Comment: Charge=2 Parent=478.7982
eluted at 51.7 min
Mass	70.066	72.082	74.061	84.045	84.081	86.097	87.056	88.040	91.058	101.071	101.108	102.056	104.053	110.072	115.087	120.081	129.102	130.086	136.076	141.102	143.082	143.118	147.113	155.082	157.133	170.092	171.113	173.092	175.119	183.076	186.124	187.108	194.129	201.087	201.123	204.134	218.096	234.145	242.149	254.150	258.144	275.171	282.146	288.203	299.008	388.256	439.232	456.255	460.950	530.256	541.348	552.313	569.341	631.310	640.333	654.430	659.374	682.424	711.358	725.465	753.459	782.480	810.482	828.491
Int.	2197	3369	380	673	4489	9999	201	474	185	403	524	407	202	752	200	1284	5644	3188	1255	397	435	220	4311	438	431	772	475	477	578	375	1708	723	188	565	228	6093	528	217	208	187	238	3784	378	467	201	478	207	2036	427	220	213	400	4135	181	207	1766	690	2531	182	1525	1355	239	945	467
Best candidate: RAVELIAGK
Reliability: confident, 99%
Chemical formula: C42H77N13O12; Theoretical neutral mass: 955.5815 Da; Mass error: +0.4 ppm; Order not fixed by the main ion series: R1-E4
Identified fragments: 72.082 [immonium V], 84.045 [immonium E-H2O], 84.081 [immonium K-NH3], 86.097 [immonium L/I], 101.108 [immonium K], 102.056 [immonium E], 129.102 [y1-H2O], 130.086 [y1-NH3], 143.118 [int AV-CO], 147.113 [y1], 171.113 [int AV], 186.124 [y2-H2O], 187.108 [y2-NH3], 204.134 [y2], 242.149 [int IAG], 258.144 [y3-NH3], 275.171 [y3], 388.256 [y4], 439.232 [b4-NH3], 456.255 [b4], 541.348 [a5], 552.313 [b5-NH3], 569.341 [b5], 654.430 [a6], 682.424 [b6], 725.465 [a7], 753.459 [b7], 782.480 [y8-H2O], 810.482 [b8]

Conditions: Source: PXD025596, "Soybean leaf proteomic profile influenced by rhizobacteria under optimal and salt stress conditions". The sample was prepared from Glycine max. The sample: material: leaf; setting: growth chamber, vermiculite; time: 28 days after planting. Digested with trypsin. The measurements were made on Q Exactive HF.